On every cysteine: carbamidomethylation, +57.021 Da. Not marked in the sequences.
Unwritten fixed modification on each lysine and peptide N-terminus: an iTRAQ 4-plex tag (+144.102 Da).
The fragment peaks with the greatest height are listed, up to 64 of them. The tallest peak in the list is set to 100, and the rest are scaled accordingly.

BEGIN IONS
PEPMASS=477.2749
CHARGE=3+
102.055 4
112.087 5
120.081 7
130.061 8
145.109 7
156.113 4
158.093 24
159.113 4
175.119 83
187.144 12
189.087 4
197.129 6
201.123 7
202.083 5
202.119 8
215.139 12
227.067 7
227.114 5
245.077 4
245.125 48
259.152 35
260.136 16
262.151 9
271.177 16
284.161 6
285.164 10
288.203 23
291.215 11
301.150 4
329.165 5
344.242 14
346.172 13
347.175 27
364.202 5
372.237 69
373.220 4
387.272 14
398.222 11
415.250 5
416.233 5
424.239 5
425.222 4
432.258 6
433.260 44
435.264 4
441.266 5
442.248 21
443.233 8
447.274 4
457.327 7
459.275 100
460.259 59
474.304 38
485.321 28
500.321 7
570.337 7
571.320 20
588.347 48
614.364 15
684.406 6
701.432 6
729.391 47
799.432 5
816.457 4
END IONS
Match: NIIEDLNSVIR
Estimated confidence: confident, 99%
Chemical formula: C59[13C]3H108N17[15N]O20; Calculated monoisotopic mass: 1428.8058 Da; Explained intensity: 51%; Bond coverage: 10 of 10; Source protein: Cilia- and flagella-associated protein 43 (Cfap43, E9Q7R9); Residues: 1484-1494; Species: Mus musculus; Measured neutral mass: 1428.803 Da; Residues the ladder does not order: none
Labelled peaks:
- imm(E), 102.06
- imm(R-NH3), 112.09
- whole tag, 145.11
- y1-NH3, 158.09
- y1, 175.12
- int(NS), 202.08
- int(ED-H2O), 227.07
- int(ED), 245.08
- b1, 259.15
- y2-NH3, 271.18
- y2, 288.20
- int(NSV), 301.15
- a2, 344.24
- b2, 372.24
- y3, 387.27
- a3, 457.33
- y4, 474.30
- b3, 485.32
- y5-H2O, 570.34
- y5-NH3, 571.32
- y5, 588.35
- b4, 614.36
- y6-NH3, 684.41
- y6, 701.43
- b5, 729.39
- y7-NH3, 799.43
- y7, 816.46

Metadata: Sampled organism(s): Mus musculus. Cmtm4 knockout mice made by CRISPR-Cas9 show male infertility. Sperm proteins from pooled knockout and wild-type mice were compared by iTRAQ-labelled quantitative proteomics. Sample details: material: sperm; itraq mix: Cmtm4 knockout and wild type. Enzyme: trypsin. Instrument of acquisition: Q Exactive.